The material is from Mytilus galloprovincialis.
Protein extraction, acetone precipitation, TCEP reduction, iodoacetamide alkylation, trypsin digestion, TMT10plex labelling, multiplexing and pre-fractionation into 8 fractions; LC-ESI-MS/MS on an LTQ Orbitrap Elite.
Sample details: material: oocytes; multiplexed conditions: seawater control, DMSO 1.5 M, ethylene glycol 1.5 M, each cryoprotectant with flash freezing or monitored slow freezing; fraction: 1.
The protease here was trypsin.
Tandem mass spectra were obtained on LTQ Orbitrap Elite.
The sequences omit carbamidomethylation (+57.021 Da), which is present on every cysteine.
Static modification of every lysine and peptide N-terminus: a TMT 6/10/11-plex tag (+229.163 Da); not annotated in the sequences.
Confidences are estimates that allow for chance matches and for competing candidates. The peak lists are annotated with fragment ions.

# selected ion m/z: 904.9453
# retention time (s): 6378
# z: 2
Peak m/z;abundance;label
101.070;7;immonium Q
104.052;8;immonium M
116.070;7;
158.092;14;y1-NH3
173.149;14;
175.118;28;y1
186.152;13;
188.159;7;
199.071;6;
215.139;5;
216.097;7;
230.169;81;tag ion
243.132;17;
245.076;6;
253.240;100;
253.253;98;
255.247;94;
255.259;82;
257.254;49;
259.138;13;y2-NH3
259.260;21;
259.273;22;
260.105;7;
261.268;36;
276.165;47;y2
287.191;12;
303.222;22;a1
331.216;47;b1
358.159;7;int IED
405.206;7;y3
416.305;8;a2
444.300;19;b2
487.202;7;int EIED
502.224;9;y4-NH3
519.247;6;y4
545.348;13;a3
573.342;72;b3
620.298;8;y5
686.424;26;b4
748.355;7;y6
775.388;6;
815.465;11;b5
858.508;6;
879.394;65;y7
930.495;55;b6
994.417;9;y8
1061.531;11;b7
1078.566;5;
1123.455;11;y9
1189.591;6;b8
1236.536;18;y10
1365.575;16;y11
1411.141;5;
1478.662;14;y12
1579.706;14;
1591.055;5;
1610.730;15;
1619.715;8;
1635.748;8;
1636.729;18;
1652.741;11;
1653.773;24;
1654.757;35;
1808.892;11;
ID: TLEIEDMQTNETR
Confidence in the match: 0.99
Calculated mass: 1807.8825 Da | Precursor error: -3.6 ppm | Matched intensity: 46% | Cleavages seen: 12 of 12 | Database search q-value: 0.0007 | Protein: protein-tyrosine-phosphatase (MGAL_10B000197, A0A8B6BWG4) | Location: 64-76 | Species: Mytilus galloprovincialis | Measured neutral mass: 1807.876 Da